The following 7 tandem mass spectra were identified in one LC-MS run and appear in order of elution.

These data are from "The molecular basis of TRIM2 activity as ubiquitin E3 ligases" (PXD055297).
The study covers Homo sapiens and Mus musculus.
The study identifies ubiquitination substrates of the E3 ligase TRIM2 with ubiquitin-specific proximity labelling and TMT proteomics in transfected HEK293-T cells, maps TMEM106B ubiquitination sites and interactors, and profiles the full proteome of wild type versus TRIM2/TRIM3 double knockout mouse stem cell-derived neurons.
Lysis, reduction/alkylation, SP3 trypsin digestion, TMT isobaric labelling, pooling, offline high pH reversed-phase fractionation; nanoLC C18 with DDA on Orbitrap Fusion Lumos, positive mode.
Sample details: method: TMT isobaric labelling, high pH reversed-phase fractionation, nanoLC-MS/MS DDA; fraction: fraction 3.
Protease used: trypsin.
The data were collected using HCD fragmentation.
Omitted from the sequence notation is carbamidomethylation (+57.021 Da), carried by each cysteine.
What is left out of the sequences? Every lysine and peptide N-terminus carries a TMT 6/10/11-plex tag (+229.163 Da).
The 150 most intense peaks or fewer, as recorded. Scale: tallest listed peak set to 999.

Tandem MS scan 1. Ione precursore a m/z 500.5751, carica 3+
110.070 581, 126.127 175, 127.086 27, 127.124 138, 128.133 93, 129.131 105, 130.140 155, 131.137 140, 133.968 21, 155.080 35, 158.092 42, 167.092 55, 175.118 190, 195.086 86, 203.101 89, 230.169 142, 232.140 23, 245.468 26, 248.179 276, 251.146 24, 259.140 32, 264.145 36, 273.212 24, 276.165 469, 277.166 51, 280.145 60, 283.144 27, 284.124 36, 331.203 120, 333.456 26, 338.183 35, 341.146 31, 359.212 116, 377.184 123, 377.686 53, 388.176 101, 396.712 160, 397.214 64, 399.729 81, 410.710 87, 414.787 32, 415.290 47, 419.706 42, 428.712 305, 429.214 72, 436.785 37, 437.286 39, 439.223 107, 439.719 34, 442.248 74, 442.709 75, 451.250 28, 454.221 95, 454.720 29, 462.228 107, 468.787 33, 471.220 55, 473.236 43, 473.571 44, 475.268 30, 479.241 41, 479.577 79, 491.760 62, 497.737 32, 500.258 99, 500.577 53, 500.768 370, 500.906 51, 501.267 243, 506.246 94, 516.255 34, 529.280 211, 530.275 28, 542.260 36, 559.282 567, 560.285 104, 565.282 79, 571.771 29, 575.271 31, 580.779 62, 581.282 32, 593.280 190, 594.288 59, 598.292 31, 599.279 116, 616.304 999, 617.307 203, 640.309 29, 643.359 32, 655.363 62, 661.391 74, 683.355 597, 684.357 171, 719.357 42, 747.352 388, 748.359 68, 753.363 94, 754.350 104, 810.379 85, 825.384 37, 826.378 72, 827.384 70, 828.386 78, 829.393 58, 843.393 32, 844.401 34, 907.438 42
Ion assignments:
y1: 175.118
y2: 276.165
y4: 462.228
y5: 559.282
y5(2+): 280.145
y6: 616.304
y7: 753.363
y7(2+): 377.184
y8: 810.379
y9: 907.438
y9(2+): 454.221
y10(2+): 497.737
b1: 359.212
b2: 506.246
b3: 593.280
b5: 747.352
b6(2+): 442.709
b7(2+): 471.220
y1-NH3: 158.092
y2-NH3: 259.140
y5-NH3: 542.260
y6-H2O: 598.292
y6-NH3: 599.279
b2-CH4SO: 442.248
b3-CH4SO: 529.280
b3-H2O: 575.271
b5-CH4SO: 683.355
a3: 565.282
a5: 719.357
p-CH4SO(3+): 479.241
p(3+): 500.577
int. PG-CO: 127.086
int. PG: 155.080
int. GH-CO: 167.092
int. GH: 195.086
int. PGE: 284.124
int. GPGE: 341.146
imm. H: 110.070
whole tag: 230.169
tag reporter: 126.127
tag reporter: 127.124
tag reporter: 128.133
tag reporter: 129.131
tag reporter: 130.140
tag reporter: 131.137
y2 iso1: 277.166
y7(2+) iso1: 377.686
y9(2+) iso1: 454.720
y5 iso1: 560.285
b3 iso1: 594.288
y6 iso1: 617.307
b5-CH4SO iso1: 684.357
b5 iso1: 748.359
Possible identities:
* EM[+15.9949]SPGHGPGETR (very strong)
Chemical formula: C58[13C]4H99N18[15N]O22S; Precursor mass error: -0.2 ppm; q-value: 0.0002; Source protein: Band 4.1-like protein 2 (Epb41l2, O70318); Residues: 696-707; Observed mass: 1498.703 Da

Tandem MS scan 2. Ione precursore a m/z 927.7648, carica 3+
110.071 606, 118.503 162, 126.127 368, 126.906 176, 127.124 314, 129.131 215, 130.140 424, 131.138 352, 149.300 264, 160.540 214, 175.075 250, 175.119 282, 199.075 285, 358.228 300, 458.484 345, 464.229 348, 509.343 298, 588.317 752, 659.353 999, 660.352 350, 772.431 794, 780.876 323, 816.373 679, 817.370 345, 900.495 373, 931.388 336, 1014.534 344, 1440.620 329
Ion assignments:
y1: 175.119
y4: 464.229
y7: 816.373
b1: 358.228
b3: 588.317
b4: 659.353
b5: 772.431
b6: 900.495
b7: 1014.534
imm. H: 110.071
tag reporter: 126.127
tag reporter: 127.124
tag reporter: 129.131
tag reporter: 130.140
tag reporter: 131.138
b4 iso1: 660.352
y7 iso1: 817.370
Possible identities:
* QTEALQNQAQHQEDDHSQMGTR (very strong)
Chemical formula: C108[13C]4H178N37[15N]O43S; Precursor mass error: -0.3 ppm; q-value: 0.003; Source protein: Isoform 2 of Pyridoxal-dependent decarboxylase domain-containing protein 1 (Pdxdc1, Q99K01-2); Residues: 762-783; Observed mass: 2780.273 Da

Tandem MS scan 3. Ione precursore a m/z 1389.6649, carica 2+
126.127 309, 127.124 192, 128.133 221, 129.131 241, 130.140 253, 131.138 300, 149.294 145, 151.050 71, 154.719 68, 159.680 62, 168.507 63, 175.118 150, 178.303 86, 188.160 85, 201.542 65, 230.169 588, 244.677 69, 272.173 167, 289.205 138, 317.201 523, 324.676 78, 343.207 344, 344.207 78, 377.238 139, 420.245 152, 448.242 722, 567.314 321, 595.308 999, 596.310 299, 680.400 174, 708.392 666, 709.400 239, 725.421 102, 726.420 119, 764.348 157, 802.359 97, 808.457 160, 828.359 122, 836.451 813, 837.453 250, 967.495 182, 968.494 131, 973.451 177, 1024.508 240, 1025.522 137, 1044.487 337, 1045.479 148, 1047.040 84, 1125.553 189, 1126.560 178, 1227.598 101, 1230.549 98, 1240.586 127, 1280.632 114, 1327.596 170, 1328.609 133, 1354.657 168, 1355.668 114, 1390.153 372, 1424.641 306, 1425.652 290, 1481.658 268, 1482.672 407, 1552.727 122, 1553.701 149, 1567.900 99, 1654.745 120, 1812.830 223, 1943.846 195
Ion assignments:
y1: 175.118
y2: 272.173
y3: 343.207
y11: 973.451
y12: 1044.487
y14: 1230.549
y15: 1327.596
y16: 1424.641
y17: 1481.658
y18: 1552.727
b1: 317.201
b2: 448.242
b3: 595.308
b4: 708.392
b5: 836.451
b6: 967.495
b7: 1024.508
b8: 1125.553
b11: 1354.657
b10-NH3: 1280.632
a1: 289.205
a2: 420.245
a3: 567.314
a4: 680.400
a5: 808.457
whole tag: 230.169
tag reporter: 126.127
tag reporter: 127.124
tag reporter: 128.133
tag reporter: 129.131
tag reporter: 130.140
tag reporter: 131.138
b3 iso1: 596.310
b4 iso1: 709.400
b5 iso1: 837.453
b6 iso1: 968.494
b8 iso1: 1126.560
y15 iso1: 1328.609
b11 iso1: 1355.668
y16 iso1: 1425.652
y17 iso1: 1482.672
Possible identities:
* SMFLQMGTTAGPPGEAGGGAGMAEAPR (very strong)
Chemical formula: C114[13C]4H189N32[15N]O38S3; Precursor mass error: +0.5 ppm; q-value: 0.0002; Source protein: Neurabin-2 (Ppp1r9b, Q6R891); Residues: 59-85; Observed mass: 2777.315 Da

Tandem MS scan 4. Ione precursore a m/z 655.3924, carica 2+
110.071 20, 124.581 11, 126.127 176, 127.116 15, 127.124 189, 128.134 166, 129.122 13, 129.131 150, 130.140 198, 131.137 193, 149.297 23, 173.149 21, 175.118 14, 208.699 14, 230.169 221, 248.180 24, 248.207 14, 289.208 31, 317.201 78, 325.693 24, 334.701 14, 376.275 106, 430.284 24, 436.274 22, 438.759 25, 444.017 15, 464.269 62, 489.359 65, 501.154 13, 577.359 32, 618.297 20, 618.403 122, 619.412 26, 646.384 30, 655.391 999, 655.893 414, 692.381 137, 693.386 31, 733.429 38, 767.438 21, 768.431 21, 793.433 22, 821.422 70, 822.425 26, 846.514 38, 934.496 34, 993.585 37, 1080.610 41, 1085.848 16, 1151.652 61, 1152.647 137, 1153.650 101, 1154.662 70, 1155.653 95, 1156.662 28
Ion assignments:
y1: 376.275
y2: 489.359
y3: 618.403
y4: 733.429
y5: 846.514
y6: 993.585
b1: 317.201
b2: 464.269
b3: 577.359
b4: 692.381
b5: 821.422
b6: 934.496
a1: 289.208
a2: 436.274
a5: 793.433
p-H2O(2+): 646.384
p(2+): 655.391
whole tag: 230.169
tag reporter: 126.127
tag reporter: 127.124
tag reporter: 128.134
tag reporter: 129.131
tag reporter: 130.140
tag reporter: 131.137
y3 iso1: 619.412
p(2+) iso1: 655.893
b4 iso1: 693.386
b5 iso1: 822.425
Possible identities:
* SFLDELK (very strong)
Chemical formula: C55[13C]8H102N10[15N]2O17; Precursor mass error: +0.6 ppm; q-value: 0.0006; Source protein: Condensin-2 complex subunit G2 (NCAPG2, Q86XI2); Residues: 1061-1067; Observed mass: 1308.770 Da

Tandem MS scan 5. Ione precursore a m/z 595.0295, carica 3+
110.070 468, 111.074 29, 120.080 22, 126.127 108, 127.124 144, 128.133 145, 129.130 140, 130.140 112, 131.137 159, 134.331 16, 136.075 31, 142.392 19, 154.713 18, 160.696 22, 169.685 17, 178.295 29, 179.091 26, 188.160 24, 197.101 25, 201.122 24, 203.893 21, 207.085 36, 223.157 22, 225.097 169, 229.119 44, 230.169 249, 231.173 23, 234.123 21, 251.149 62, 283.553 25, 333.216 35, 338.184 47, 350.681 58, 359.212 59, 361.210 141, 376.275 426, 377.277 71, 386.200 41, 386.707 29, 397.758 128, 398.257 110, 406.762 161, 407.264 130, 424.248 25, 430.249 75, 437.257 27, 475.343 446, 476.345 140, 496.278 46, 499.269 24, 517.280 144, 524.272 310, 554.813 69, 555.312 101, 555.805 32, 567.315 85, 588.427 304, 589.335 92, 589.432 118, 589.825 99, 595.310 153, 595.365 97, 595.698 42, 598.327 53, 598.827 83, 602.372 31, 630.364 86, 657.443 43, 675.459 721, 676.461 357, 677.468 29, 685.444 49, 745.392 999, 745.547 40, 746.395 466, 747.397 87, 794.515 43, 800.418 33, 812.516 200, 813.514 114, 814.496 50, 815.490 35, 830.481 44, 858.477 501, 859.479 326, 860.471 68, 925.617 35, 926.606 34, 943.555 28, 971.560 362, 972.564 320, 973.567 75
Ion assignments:
y1: 376.275
y2: 475.343
y3: 588.427
y4: 675.459
y5: 812.516
y5(2+): 406.762
b1: 359.212
b2: 430.249
b3: 517.280
b4: 630.364
b5: 745.392
b6: 858.477
b7: 971.560
b8(2+): 554.813
b9(2+): 598.327
y4-H2O: 657.443
y5-H2O: 794.515
y5-H2O(2+): 397.758
b3-H2O: 499.269
a4: 602.372
a6: 830.481
int. HS-CO: 197.101
int. SI: 201.122
int. HS-H2O: 207.085
int. LH-CO: 223.157
int. HS: 225.097
int. ID: 229.119
int. LH: 251.149
int. LHS: 338.184
imm. H: 110.070
whole tag: 230.169
tag reporter: 126.127
tag reporter: 127.124
tag reporter: 128.133
tag reporter: 129.130
tag reporter: 130.140
tag reporter: 131.137
imm. H iso1: 111.074
whole tag iso1: 231.173
y1 iso1: 377.277
y5-H2O(2+) iso1: 398.257
y5(2+) iso1: 407.264
y2 iso1: 476.345
y3 iso1: 589.432
y4 iso1: 676.461
y4 iso2: 677.468
b5 iso1: 746.395
b5 iso2: 747.397
y5 iso1: 813.514
b6 iso1: 859.479
b7 iso1: 972.564
b7 iso2: 973.567
Possible identities:
* EASIDILHSIVK (very strong)
Chemical formula: C75[13C]8H141N17[15N]2O23; Precursor mass error: +0.6 ppm; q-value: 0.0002; Observed mass: 1782.067 Da

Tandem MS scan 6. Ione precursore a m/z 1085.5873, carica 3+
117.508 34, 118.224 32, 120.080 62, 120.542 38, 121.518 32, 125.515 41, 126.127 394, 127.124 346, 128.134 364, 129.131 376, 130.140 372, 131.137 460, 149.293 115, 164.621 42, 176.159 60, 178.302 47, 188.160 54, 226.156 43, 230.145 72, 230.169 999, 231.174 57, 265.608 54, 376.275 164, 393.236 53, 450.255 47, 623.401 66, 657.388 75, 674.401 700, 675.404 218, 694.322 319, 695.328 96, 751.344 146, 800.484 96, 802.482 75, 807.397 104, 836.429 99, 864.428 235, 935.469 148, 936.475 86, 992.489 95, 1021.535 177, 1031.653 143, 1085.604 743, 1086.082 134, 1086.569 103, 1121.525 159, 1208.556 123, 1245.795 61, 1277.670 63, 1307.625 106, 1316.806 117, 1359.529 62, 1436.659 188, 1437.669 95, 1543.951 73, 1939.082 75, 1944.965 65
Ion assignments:
y1: 376.275
y4: 674.401
y5: 1031.653
y7: 1245.795
y7(2+): 623.401
y8: 1316.806
y10: 1543.951
b1: 393.236
b2: 450.255
b4: 694.322
b5: 751.344
b6: 864.428
b7: 935.469
b8: 992.489
b9: 1121.525
b10: 1208.556
b11: 1307.625
b12: 1436.659
y4-NH3: 657.388
a6: 836.429
imm. F: 120.080
whole tag: 230.169
tag reporter: 126.127
tag reporter: 127.124
tag reporter: 128.134
tag reporter: 129.131
tag reporter: 130.140
tag reporter: 131.137
whole tag iso1: 231.174
y4 iso1: 675.404
b4 iso1: 695.328
b7 iso1: 936.475
b12 iso1: 1437.669
Possible identities:
* YGEDGLAGESVEFQNLATLKPSNK (very strong)
Chemical formula: C136[13C]12H235N32[15N]3O46; Precursor mass error: -1.2 ppm; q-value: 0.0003; Observed mass: 3253.740 Da

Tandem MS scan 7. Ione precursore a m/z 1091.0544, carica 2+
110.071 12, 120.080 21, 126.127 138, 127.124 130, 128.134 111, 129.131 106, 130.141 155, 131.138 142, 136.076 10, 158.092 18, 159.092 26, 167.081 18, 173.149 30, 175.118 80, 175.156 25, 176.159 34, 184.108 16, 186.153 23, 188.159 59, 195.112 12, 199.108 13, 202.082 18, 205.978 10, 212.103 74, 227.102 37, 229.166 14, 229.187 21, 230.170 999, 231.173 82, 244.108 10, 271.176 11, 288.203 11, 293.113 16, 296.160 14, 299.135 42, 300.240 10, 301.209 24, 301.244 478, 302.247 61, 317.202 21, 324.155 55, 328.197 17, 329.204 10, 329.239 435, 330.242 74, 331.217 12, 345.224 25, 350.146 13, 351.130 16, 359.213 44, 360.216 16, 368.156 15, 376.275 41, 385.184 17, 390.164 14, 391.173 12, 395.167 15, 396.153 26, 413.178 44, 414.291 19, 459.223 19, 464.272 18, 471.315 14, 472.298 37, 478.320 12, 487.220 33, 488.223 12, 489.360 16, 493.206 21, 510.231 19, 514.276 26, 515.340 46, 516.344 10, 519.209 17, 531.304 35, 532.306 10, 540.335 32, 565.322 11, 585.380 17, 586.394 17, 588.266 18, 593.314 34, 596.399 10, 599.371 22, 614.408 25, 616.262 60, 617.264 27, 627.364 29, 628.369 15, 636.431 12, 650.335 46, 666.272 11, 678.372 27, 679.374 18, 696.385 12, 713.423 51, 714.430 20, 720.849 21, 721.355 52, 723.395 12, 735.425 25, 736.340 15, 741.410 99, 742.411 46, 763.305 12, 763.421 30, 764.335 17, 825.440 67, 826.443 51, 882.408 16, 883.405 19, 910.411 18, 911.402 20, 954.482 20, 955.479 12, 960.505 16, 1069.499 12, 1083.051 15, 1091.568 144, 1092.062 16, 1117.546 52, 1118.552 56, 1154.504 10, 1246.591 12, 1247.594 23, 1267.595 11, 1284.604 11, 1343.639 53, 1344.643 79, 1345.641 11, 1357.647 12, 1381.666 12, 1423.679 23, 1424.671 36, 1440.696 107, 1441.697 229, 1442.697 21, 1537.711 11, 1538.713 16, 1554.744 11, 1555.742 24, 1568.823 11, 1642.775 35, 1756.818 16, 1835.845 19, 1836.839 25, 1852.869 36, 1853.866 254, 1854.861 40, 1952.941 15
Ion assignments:
y1: 175.118
y2: 288.203
y3: 345.224
y4: 531.304
y5: 678.372
y6: 825.440
y7: 954.482
y8: 1117.546
y9: 1246.591
y10: 1343.639
y11: 1440.696
y11(2+): 720.849
y12: 1554.744
y15: 1852.869
b1: 329.239
b3: 540.335
b4: 627.364
b5: 741.410
y1-NH3: 158.092
y2-NH3: 271.176
y3-NH3: 328.197
y4-NH3: 514.276
y11-NH3: 1423.679
y12-NH3: 1537.711
y15-NH3: 1835.845
b5-H2O: 723.395
a1: 301.244
a4: 599.371
int. PNS: 299.135
int. PPE: 324.155
int. PEY: 390.164
int. PNSN: 413.178
int. PPEY: 487.220
int. PNSNP: 510.231
int. PEYE: 519.209
int. PPEYE: 616.262
int. PEYEF: 666.272
imm. F: 120.080
imm. Y: 136.076
imm. W: 159.092
whole tag: 230.170
tag reporter: 126.127
tag reporter: 127.124
tag reporter: 128.134
tag reporter: 129.131
tag reporter: 130.141
tag reporter: 131.138
whole tag iso1: 231.173
a1 iso1: 302.247
b1 iso1: 330.242
int. PPEY iso1: 488.223
y4 iso1: 532.306
int. PPEYE iso1: 617.264
b4 iso1: 628.369
y5 iso1: 679.374
b5 iso1: 742.411
y6 iso1: 826.443
y7 iso1: 955.479
y8 iso1: 1118.552
y10 iso1: 1344.643
y10 iso2: 1345.641
y11-NH3 iso1: 1424.671
y12-NH3 iso1: 1538.713
y15-NH3 iso1: 1836.839
Possible identities:
* VPNSNPPEYEFFWGLR (very strong)
Chemical formula: C101[13C]4H146N23[15N]O27; Precursor mass error: +2.2 ppm; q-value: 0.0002; Observed mass: 2180.094 Da